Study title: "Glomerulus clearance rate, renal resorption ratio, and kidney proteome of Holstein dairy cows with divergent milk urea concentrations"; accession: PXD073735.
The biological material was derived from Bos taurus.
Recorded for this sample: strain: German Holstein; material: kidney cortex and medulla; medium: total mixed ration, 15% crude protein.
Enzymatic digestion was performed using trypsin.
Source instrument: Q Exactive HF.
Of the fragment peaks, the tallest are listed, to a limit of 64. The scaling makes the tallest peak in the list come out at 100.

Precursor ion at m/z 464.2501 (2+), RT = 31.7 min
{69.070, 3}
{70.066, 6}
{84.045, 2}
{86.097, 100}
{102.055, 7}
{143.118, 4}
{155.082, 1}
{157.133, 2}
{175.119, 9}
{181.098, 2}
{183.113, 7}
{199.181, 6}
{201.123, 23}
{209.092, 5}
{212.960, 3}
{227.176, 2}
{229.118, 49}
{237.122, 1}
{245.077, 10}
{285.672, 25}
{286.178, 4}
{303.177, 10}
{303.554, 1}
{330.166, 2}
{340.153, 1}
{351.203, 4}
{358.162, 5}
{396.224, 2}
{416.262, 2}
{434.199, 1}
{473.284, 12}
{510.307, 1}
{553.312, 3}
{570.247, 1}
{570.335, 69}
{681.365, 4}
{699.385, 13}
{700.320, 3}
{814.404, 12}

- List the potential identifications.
  IDEPGLQR, confident

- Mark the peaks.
  175.119 y1 +R, 303.177 y2 +Q, 416.262 y3 +L, 473.284 y4 +G, 570.335 y5 +P, 285.672 y5++, 699.385 y6 +E, 814.404 y7 +D, 229.118 b2 +ID, 358.162 b3 +E, 553.312 y5-NH3, 681.365 y6-H2O, 340.153 b3-H2O, 201.123 a2, 330.166 a3, 155.082 internal PG, 245.077 internal DE, 396.224 internal PGLQ, 70.066 imm P, 84.045 imm E-H2O, 86.097 imm L/I, 102.055 imm E

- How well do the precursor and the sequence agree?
  The theoretical value, m/z 464.2483, yields a relative error of +3.8 ppm.

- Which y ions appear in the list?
  y1, y2, y3, y4, y5, y6 and y7.